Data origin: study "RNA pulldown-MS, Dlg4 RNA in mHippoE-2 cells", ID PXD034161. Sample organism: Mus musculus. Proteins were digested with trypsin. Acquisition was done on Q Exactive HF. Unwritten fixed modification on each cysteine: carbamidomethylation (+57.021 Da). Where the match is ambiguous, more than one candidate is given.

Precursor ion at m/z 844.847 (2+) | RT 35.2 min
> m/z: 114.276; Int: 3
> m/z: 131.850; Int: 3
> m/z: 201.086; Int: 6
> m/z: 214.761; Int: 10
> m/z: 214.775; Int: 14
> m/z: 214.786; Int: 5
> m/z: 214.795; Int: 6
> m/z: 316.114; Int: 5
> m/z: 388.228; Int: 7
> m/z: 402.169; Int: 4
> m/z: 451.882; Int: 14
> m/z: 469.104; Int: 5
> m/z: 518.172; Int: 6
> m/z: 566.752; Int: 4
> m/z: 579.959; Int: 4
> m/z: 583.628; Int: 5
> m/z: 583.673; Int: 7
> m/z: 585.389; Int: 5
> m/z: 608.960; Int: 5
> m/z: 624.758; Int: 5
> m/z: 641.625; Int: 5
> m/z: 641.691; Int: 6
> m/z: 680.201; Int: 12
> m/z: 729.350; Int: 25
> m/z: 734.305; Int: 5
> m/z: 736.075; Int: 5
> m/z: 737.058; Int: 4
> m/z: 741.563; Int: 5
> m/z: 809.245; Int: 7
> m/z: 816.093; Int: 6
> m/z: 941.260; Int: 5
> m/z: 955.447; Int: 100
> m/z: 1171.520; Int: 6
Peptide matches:
#1 AEDSDSEPEPEDNVR (confidence 90%)
Modifications: none
Elemental formula: C66H101N19O33
Share of listed intensity explained: 49%
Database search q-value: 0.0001
Protein match: 5'-3' exoribonuclease 2 (Xrn2, Q9DBR1)
Protein's organism: Mus musculus
Observed mass: 1687.679 Da
What each peak is: 955.447 -> y8+; 729.350 -> y6+; 388.228 -> y3+; 201.086 -> b2+; 518.172 -> b5+; 1171.520 -> y10+; 316.114 -> b3+